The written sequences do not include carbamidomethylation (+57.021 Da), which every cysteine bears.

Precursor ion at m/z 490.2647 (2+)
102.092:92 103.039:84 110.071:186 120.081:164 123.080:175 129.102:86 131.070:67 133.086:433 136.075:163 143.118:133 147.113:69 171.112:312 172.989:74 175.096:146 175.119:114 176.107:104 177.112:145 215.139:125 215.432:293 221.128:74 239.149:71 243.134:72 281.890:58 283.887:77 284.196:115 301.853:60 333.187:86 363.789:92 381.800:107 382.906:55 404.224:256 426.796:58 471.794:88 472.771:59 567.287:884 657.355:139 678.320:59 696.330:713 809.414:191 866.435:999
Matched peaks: 175.119 = y1 +R, 333.187 = y3 +SA, 404.224 = y4 +A, 567.287 = y5 +Y, 696.330 = y6 +E, 809.414 = y7 +L, 866.435 = y8 +G, 171.112 = b2 +IG, 284.196 = b3 +L, 678.320 = y6-H2O, 143.118 = a2, 215.139 = int(LE-CO), 243.134 = int(LE), 136.075 = imm. Y
Ranking:
* IGLEYASAR, probability 99%
Mods: none | Elemental formula: C43H70N12O14 | Intensity explained: 58% | Cleavages seen: 7 of 8 | Observed mass: 978.515 Da

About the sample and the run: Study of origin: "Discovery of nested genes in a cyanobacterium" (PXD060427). This sample is of Synechocystis sp. PCC 6803 origin. Experimental condition: strain: PCC 6803; material: cells; genotype: wild type with plasmid pVZ322S expressing Slr1079-3xFLAG; treatment: bait: Slr1079-3xFLAG; time: 24 h after rhamnose induction; medium: CD medium (high-density cultivation); extract: anti-FLAG co-immunoprecipitation eluate. Protease used: trypsin. Instrument: Q Exactive HF. Charge deconvolution was applied to those fragments whose charge was readable.